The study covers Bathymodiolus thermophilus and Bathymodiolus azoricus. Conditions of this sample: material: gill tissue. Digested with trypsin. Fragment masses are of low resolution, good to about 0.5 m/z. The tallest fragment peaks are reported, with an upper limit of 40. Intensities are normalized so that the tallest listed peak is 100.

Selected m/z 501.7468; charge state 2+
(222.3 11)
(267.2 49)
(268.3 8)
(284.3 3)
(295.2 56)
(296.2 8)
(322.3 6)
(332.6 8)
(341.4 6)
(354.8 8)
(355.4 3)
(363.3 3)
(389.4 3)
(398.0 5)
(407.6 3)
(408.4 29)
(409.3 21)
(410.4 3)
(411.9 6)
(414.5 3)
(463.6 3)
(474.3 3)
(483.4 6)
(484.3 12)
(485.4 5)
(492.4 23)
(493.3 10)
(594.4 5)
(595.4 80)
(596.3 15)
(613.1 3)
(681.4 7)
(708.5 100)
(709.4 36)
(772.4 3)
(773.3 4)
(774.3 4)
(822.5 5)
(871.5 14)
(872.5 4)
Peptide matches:
#1 MYIWSFR (99%)
PTMs: none | Calculated monoisotopic mass: 1001.4793 Da | Intensity explained: 74% | Observed mass: 1001.479 Da
Annotated peaks: y5 (708.5) | y4 (595.4) | b2 (295.2) | a2 (267.2) | y5 13C (709.4) | b3 (408.4) | y3 (409.3) | y4 13C (596.3) | y6 (871.5) | y5²⁺ (354.8) | b5 (681.4) | y2 (322.3) | b4 (594.4) | y6 13C (872.5) | y3 13C (410.4)